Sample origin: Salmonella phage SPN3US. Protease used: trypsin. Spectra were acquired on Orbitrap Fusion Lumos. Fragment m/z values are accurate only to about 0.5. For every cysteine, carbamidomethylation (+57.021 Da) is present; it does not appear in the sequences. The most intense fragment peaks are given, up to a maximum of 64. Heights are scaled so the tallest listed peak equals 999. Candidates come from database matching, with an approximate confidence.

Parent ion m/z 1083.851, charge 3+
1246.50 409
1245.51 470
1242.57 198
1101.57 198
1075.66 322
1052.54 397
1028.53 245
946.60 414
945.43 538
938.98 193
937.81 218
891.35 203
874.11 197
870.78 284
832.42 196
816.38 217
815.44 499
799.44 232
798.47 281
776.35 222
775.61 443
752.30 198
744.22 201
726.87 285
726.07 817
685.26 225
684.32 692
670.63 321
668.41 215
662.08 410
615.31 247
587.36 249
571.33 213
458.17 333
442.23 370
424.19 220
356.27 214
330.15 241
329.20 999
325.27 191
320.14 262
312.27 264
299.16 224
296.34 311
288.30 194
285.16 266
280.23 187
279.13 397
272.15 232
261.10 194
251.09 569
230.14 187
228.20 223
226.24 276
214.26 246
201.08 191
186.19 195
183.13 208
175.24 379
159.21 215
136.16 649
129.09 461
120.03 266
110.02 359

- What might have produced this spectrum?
  1. DYYEKDEELHQVLTQIGSGVFNPEEPGR: very strong, 99%

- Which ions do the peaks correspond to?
  - 329.20: y3
- 726.07: b11++
- 684.32: y6
- 136.16: Imm-Y
- 251.09: a2
- 945.43: y8
- 1245.51: y12
- 775.61: b12++
- 662.08: b10++
- 1246.50: y12 13C
- 279.13: b2
- 175.24: y1
- 442.23: b3
- 110.02: Imm-H
- 458.17: y4
- 798.47: y7
- 120.03: Imm-F
- 587.36: y5
- 685.26: y6 13C
- 424.19: b3-H2O
- 571.33: b4
- 744.22: y14++
- 1101.57: y10
- 261.10: b2-H2O